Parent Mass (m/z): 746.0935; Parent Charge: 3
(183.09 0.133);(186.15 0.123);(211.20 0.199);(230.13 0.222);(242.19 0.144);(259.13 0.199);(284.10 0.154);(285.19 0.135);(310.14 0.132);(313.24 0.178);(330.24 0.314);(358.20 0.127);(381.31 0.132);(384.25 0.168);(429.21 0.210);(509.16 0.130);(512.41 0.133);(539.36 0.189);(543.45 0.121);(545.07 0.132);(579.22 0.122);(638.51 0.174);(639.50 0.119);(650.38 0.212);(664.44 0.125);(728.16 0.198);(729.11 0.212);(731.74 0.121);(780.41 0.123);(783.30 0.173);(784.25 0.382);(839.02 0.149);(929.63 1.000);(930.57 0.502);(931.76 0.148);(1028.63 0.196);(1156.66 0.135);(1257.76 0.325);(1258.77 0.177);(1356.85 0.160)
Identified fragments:
- y2-H2O or b3-NH3, 242.19
- b3, 259.13
- a4, 330.24
- b4, 358.20
- y7++, 381.31
- b8++, 384.25
- b5, 429.21
- y11++, 579.22
- y15++, 784.25
- y16-H2O++, 839.02
- y9, 929.63
- y9 isotope, 930.57
- y10, 1028.63
- y11, 1156.66
- y12, 1257.76
- y12 isotope, 1258.77
- y13, 1356.85
Candidate sequences:
- GSNVALQPLVTQVPASQKTGLK (probable, 90%)
PTMs: none | Monoisotopic mass: 2235.2587 Da | Backbone bonds with an ion: 11 of 21 | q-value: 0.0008 | Source protein: Nascent polypeptide-associated complex subunit alpha, muscle-specific form (Naca, P70670) | Location: 377-398 | Organism: Mus musculus | Observed mass: 2235.259 Da | Order taken from the database: G1-N3, L6-Q7, P14-A15, S16-K22

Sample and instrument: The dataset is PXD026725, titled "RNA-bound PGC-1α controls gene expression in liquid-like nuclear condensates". The sample originates from Mus musculus. The study asks how the C-terminal domain of the transcriptional coactivator PGC-1α binds RNA and assembles protein complexes in muscle cells. Recombinant His-tagged PGC-1α CTD was used to pull down interacting proteins from C2C12 myotube nuclear extracts, with or without RNase treatment, against no-bait controls; TMT proteomics was also performed. Digestion enzyme: trypsin. Low-resolution MS/MS; allow 0.5 m/z on fragment masses.